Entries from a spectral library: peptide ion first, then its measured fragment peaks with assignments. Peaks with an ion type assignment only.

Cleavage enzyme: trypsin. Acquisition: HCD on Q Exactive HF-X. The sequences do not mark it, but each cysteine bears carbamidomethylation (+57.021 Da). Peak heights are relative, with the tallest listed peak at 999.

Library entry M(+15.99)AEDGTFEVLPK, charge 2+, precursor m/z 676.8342
102.057 (71) [E immonium]
120.082 (75) [F immonium]
129.104 (366) [y1-18]
147.115 (206) [y1]
155.084 (144) [b2-64]
191.088 (700) [a2]
211.147 (66) [LP internal]
219.083 (623) [b2]
226.158 (142) [y2-18]
244.169 (999) [y2]
284.128 (123) [b3-64]
348.127 (286) [b3]
357.254 (278) [y3]
399.155 (54) [b4-64]
456.327 (103) [y4]
463.157 (69) [b4]
585.369 (63) [y5]
644.833 (157) [precursor-64^2]
732.441 (109) [y6]
890.510 (220) [y8]
1005.539 (314) [y9]
1116.576 (55) [y10-18]
1134.584 (247) [y10]
Probability correct: 0.99

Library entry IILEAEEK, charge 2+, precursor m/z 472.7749
102.057 (234) [E immonium]
129.104 (365) [y1-18]
130.088 (267) [y1-17]
147.115 (419) [y1]
199.183 (999) [a2]
227.179 (291) [b2]
258.148 (113) [y2-18]
276.160 (153) [y2]
314.176 (64) [LEA internal]
330.135 (57) [EAE internal]
387.194 (62) [y3-18]
443.221 (81) [LEAE internal]
476.239 (248) [y4]
605.288 (179) [y5]
718.372 (941) [y6]
831.457 (158) [y7]
Probability correct: 0.99

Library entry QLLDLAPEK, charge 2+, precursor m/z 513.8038
102.057 (112) [E immonium]
129.104 (371) [y1-18]
130.088 (253) [y1-17]
147.115 (467) [y1]
214.158 (357) [a2]
224.143 (161) [b2-18]
225.126 (118) [b2-17]
242.154 (103) [b2]
373.214 (999) [y3]
444.252 (349) [y4]
452.256 (152) [b4-18]
453.241 (197) [b4-17]
504.797 (576) [precursor-18^2]
557.337 (307) [y5]
565.344 (113) [b5-18]
636.381 (223) [b6-18]
672.367 (480) [y6]
785.452 (436) [y7]
Probability correct: 0.99